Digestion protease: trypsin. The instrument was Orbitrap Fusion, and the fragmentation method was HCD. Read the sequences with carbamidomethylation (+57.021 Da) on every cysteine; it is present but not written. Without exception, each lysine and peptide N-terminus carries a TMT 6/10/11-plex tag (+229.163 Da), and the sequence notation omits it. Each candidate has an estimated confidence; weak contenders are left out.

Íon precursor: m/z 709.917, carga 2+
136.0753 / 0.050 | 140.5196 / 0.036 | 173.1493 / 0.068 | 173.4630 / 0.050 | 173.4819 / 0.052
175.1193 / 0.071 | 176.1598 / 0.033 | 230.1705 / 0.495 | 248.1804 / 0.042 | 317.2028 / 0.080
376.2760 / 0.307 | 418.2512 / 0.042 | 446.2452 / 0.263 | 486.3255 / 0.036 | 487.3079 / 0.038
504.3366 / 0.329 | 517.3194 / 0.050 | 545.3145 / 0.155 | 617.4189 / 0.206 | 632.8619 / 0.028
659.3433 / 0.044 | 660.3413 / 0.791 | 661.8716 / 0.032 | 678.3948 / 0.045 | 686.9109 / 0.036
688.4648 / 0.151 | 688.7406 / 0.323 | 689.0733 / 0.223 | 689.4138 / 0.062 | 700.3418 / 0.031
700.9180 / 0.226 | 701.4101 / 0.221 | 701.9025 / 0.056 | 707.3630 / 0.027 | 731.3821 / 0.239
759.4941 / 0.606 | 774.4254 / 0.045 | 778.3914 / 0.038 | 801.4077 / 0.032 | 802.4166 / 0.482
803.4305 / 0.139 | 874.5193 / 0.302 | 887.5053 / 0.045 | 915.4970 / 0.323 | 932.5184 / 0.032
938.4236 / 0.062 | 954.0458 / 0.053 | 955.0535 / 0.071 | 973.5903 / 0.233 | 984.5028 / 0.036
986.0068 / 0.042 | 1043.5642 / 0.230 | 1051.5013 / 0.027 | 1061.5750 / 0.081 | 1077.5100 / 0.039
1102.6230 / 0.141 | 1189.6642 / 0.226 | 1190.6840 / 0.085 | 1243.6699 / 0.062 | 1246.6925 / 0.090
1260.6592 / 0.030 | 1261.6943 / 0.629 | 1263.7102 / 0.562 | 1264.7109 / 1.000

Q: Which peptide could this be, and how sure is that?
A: SEVDAAIQK [secure]

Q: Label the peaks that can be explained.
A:
* 376.28 = y1
* 504.34 = y2
* 617.42 = y3
* 759.49 = y5
* 874.52 = y6
* 973.59 = y7
* 1102.62 = y8
* 317.20 = b1
* 446.25 = b2
* 545.31 = b3
* 660.34 = b4
* 731.38 = b5
* 802.42 = b6
* 915.50 = b7
* 1043.56 = b8
* 486.33 = y2-H2O
* 487.31 = y2-NH3
* 418.25 = a2
* 517.32 = a3
* 774.43 = a6
* 887.51 = a7
* 700.92 = p-H2O^2
* 701.41 = p-NH3^2
* 230.17 = whole tag